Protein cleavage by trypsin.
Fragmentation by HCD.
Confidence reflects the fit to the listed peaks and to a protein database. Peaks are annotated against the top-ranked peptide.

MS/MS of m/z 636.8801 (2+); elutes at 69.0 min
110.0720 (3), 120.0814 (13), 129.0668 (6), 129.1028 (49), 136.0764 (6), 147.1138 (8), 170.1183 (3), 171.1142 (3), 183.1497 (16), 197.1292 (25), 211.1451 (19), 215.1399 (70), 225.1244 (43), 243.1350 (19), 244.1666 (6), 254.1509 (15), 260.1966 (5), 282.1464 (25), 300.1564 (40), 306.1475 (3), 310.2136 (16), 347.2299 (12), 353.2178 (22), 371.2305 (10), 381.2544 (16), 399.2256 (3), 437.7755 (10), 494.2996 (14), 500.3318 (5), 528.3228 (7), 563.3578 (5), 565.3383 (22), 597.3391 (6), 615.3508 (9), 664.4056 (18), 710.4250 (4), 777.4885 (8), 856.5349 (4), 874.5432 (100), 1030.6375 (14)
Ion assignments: 147.1138 y1 +K, 260.1966 y2 +L, 347.2299 y3 +S, 494.2996 y4 +F, 565.3383 y5 +A, 664.4056 y6 +V, 777.4885 y7 +L, 874.5432 y8 +P, 437.7755 y8^2+, 1030.6375 y10 +GV, 243.1350 b2 +EI, 300.1564 b3 +G, 399.2256 b4 +V, 129.1028 y1-H2O, 856.5349 y8-H2O, 563.3578 y11-H2O^2+, 225.1244 b2-H2O, 282.1464 b3-H2O, 215.1399 a2, 371.2305 a4, 171.1142 IG internal, 183.1497 PL-CO internal, 197.1292 VP internal, 211.1451 PL internal, 254.1509 GVP internal, 306.1475 AFS internal, 310.2136 VPL internal, 381.2544 PLVA internal, 528.3228 PLVAF internal, 615.3508 PLVAFS internal, 120.0814 Imm-F
Putative peptide: EIGVPLVAFSLK
Confidence: 0.99
Formula: C61H101N13O16
Mass error: -2.6 ppm
Share of listed intensity explained: 91%
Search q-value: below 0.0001
Precursor neutral mass: 1271.746 Da
Order taken from the database: E1-I2